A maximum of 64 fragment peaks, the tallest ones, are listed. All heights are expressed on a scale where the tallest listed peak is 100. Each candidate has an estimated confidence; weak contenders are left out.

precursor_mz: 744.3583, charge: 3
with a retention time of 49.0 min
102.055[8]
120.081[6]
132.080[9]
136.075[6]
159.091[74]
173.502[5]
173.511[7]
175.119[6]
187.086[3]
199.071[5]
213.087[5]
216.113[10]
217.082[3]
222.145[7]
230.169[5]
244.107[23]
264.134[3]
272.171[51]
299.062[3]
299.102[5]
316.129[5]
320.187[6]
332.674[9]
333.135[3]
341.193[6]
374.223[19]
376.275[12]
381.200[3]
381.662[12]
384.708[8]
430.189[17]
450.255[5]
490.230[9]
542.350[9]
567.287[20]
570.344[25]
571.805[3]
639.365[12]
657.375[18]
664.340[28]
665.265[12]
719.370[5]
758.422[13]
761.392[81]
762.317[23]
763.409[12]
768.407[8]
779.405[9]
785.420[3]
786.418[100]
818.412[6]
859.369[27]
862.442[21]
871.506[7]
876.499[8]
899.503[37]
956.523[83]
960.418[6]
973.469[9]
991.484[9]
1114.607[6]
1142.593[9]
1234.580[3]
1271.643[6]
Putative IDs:
* (+229.16)-GSPVSEIGWETPPPES(+79.97)PR	99%
Molecular formula: C93[13C]4H149N23[15N]O34P | Theoretical neutral mass: 2230.0510 Da | Error: +0.9 ppm | Share of listed intensity explained: 84% | Bond coverage: 13 of 17 | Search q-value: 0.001 | Protein match: Beta-1-syntrophin (SNTB1, Q13884) | Protein's organism: Homo sapiens | Observed mass: 2230.053 Da | Order not shown by the fragments: G1-S2, P3-V4, P14-S16
Matched peaks: b6 786.42, b8 956.52, y7-H3PO4 761.39, imm(W) 159.09, y2 272.17, b7 899.50, y6-H3PO4 664.34, y7 859.37, b4 570.34, y6 762.32, GW internal 244.11, y8-H3PO4 862.44, y5-H3PO4 567.29, b2 374.22, b5 657.38, y7++ 430.19, a6 758.42, y6++ 381.66, y5 665.27, b5-H2O 639.37, GW-CO internal 216.11, y6-H3PO4++ 332.67, b9 1142.59, a4 542.35, y9-H3PO4 991.48, imm(E) 102.06, b6-H2O 768.41, a7 871.51, y8 960.42, a9 1114.61, b10 1271.64, y1 175.12, y3-H3PO4 341.19, SE-H2O internal 199.07, WE internal 316.13, cleaved tag 230.17, y7-H3PO4++ 381.20, SE internal 217.08, y11-H3PO4 1234.58, y5++ 333.14

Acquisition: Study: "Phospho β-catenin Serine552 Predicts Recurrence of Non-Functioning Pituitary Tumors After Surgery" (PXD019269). This sample is of Homo sapiens origin. Conditions of this sample: material: pituitary tumour tissue; clinical group: non-functioning pituitary tumour; extract: TiO2 phosphopeptide enrichment; tmt channels: non-invasive/non-recurrent (126), invasive (127, 129), recurrent (130); fraction: bRPLC fraction 10. The proteins underwent trypsin digestion. These are HCD spectra acquired on LTQ Orbitrap.